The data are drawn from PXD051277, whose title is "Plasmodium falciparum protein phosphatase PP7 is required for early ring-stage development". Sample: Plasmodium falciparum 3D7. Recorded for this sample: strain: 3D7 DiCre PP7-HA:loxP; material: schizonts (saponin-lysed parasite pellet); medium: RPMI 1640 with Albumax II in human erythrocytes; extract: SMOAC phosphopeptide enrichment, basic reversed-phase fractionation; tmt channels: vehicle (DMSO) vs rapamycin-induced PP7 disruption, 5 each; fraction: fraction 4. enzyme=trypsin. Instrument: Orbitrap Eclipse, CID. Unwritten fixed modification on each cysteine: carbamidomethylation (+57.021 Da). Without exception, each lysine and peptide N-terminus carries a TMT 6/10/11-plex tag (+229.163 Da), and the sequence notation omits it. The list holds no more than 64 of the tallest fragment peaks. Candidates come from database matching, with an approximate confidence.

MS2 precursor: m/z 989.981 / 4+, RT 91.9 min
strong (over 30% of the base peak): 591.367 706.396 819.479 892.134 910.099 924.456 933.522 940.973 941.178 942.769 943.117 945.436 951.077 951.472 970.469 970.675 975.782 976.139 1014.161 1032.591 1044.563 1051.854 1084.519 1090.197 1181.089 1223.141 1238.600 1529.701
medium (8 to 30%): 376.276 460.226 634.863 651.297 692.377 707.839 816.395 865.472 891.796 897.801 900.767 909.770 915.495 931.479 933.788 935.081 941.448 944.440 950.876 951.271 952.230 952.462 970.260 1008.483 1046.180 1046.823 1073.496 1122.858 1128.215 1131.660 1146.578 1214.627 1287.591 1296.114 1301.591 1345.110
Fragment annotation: {"933.522": "y6", "1032.591": "y7", "706.396": "y4", "591.367": "y3", "1238.600": "b17-H3PO4++", "1084.519": "b23+++", "1529.701": "b11", "975.782": "b20+++", "1044.563": "y14-H3PO4++", "942.769": "b19+++", "1181.089": "b16-H3PO4++", "1223.141": "y17-H3PO4++", "945.436": "b6", "819.479": "y5", "692.377": "y10++", "1131.660": "y8", "1287.591": "b17++", "1073.496": "b7", "1122.858": "b24+++", "1296.114": "b18-H3PO4++", "376.276": "y1", "634.863": "y9++", "1214.627": "y16++", "816.395": "b5", "1146.578": "b15++", "460.226": "b2", "1046.823": "b22+++", "1301.591": "b9", "1345.110": "b18++"}
Peptide: DDINEEQNNIDEIYKS[Phospho]DDHVVNLDNTK
Confidence: 0.98
Monoisotopic mass: 3955.8933 Da
Explained intensity: 46%
Backbone bonds with an ion: 16 of 26
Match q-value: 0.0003
From protein: Myosin E, putative (PF3D7_0613900, C6KSY1)
Residues: 1487-1513